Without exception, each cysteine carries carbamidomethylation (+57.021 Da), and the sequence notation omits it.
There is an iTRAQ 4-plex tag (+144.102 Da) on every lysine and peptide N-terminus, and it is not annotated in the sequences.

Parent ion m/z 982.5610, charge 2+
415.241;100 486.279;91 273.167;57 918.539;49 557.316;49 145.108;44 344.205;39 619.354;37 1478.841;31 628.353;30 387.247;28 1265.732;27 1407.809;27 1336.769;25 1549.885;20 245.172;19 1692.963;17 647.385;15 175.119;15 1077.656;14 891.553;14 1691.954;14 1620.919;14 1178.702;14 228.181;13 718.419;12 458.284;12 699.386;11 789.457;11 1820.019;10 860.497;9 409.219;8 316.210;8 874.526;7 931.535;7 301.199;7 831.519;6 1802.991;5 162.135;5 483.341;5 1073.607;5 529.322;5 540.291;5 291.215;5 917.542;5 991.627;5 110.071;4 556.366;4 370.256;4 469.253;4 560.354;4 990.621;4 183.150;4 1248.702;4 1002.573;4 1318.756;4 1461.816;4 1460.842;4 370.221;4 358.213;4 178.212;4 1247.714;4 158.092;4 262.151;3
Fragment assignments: whole tag at 145.108; y(1)-NH3 at 158.092; y(1) at 175.119; a(1) at 245.172; y(2) at 262.151; b(1) at 273.167; a(2) at 316.210; b(2) at 344.205; PIF internal at 358.213; KP internal at 370.256; a(3) at 387.247; y(3) at 409.219; b(3) at 415.241; a(4) at 458.284; b(4)-NH3 at 469.253; KPI internal at 483.341; b(4) at 486.279; a(5) at 529.322; b(5)-NH3 at 540.291; b(5) at 557.316; TSVK internal at 560.354; y(5) at 619.354; b(6) at 628.353; b(7) at 699.386; y(6)-NH3 at 874.526; y(6) at 891.553; y(7) at 990.621; y(7) isotope at 991.627; y(8) at 1077.656; y(9) at 1178.702; y(10)-H2O at 1247.714; y(10)-NH3 at 1248.702; y(10) at 1265.732; y(11)-H2O at 1318.756; y(11) at 1336.769; y(12) at 1407.809; y(13)-H2O at 1460.842; y(13)-NH3 at 1461.816; y(13) at 1478.841; y(14) at 1549.885; y(15) at 1620.919; y(16) at 1691.954; y(16) isotope at 1692.963
Sequence: QAAAAAASTSVKPIFSR [confident, 99%]
Modified residues: only the fixed ones | Calculated monoisotopic mass: 1963.1094 Da | Share of listed intensity explained: 82% | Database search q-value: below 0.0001 | Species: Mus musculus | Precursor neutral mass: 1963.107 Da

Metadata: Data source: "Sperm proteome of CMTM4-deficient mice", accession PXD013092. Taxon: Mus musculus. Sample conditions: material: sperm; itraq mix: Cmtm4 knockout and wild type. The peptides come from proteins digested with trypsin. The measurements were made on Q Exactive.